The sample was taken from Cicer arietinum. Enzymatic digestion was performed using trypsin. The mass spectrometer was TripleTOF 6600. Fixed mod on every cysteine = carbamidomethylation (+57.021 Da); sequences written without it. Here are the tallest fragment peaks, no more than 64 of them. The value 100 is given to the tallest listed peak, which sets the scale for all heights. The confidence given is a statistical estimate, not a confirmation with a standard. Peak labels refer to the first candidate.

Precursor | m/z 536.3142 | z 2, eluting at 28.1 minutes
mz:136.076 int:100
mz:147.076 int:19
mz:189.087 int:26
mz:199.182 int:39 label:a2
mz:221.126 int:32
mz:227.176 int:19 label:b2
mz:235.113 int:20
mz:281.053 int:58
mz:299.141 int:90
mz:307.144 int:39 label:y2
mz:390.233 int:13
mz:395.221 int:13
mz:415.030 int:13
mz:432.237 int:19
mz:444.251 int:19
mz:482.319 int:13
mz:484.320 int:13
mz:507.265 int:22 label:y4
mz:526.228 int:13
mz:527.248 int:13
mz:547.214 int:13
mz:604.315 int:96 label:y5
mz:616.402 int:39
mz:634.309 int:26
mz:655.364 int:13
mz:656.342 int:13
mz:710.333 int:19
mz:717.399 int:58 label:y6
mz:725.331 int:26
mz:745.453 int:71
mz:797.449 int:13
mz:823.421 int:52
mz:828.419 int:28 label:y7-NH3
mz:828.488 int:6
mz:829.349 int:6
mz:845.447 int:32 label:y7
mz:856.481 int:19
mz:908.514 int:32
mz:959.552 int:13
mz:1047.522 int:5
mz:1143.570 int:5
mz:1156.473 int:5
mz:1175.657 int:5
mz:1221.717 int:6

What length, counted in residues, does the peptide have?
9 residues in total.

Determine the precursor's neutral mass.
In daltons, 1070.614, from (m/z − 1.00728) × 2.

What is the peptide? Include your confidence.
LLQLPTVCK [0.99]

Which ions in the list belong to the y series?
y2, y4, y5, y6 and y7.

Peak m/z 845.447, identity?
The ion y7 accounts for m/z 845.447: the last 7 residues (QLPTVCK), charge 1+.

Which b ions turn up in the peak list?
b2.